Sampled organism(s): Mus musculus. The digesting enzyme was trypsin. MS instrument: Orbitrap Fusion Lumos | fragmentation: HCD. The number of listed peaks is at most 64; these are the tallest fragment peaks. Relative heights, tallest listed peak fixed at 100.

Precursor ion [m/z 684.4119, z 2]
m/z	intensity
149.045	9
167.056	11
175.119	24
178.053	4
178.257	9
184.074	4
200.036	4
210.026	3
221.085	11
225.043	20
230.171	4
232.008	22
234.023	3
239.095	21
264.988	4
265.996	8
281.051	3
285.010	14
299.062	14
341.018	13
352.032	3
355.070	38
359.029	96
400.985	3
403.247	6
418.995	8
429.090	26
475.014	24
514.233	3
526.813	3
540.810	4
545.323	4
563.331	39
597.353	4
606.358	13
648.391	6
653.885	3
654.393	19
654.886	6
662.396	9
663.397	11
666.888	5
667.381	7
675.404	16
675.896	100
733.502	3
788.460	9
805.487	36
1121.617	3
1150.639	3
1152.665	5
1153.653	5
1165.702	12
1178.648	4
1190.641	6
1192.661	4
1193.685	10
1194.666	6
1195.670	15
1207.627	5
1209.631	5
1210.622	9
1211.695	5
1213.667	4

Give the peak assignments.
175.119 = y1, 563.331 = y4, 606.358 = y7^2, 805.487 = b4, 403.247 = b4^2, 540.810 = b6^2, 597.353 = b7^2, 545.323 = y4-18, 788.460 = b4-17, 675.404 = prec-18^2, 675.896 = prec-17^2

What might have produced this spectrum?
RK(tmtpro)TDQFLR, probability 90%